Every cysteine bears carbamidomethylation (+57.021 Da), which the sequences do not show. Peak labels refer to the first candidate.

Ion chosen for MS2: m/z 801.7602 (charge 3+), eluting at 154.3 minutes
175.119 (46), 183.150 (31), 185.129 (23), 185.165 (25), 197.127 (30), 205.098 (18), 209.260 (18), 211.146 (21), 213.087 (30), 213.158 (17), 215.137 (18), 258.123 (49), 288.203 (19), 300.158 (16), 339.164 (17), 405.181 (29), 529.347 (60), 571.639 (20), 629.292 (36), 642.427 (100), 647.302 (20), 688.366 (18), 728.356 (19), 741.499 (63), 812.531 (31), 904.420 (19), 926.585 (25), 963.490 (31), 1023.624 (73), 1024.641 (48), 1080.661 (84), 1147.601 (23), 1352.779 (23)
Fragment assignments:
m/z 175.119: y1+
m/z 288.203: y2+
m/z 529.347: y4+
m/z 642.427: y5+
m/z 741.499: y6+
m/z 812.531: y7+
m/z 926.585: y8+
m/z 1023.624: y9+
m/z 1080.661: y10+
m/z 1352.779: y13+
m/z 185.165: int(LV-CO)
m/z 197.127: int(TL-H2O)
m/z 205.098: int(FG)
m/z 213.087: int(PD)
m/z 213.158: int(LV)
m/z 215.137: int(TL)
m/z 647.302: int(PDGYTL)
Interpretation: SAPDGYTLVFGNTGPNAVIQLLR 90%
Precursor mass error: -0.3 ppm; Share of listed intensity explained: 62%; Protein's organism: Cupriavidus metallidurans; Neutral mass: 2402.259 Da; Order not shown by the fragments: S1-F10, G11-T13, Q20-L21

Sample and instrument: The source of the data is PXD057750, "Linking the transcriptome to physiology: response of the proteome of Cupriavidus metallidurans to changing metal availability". organism=Cupriavidus metallidurans CH34. Recorded for this sample: medium: Tris-buffered mineral salt medium with sodium gluconate. Protein cleavage by trypsin. These are HCD spectra acquired on Orbitrap Exploris 480.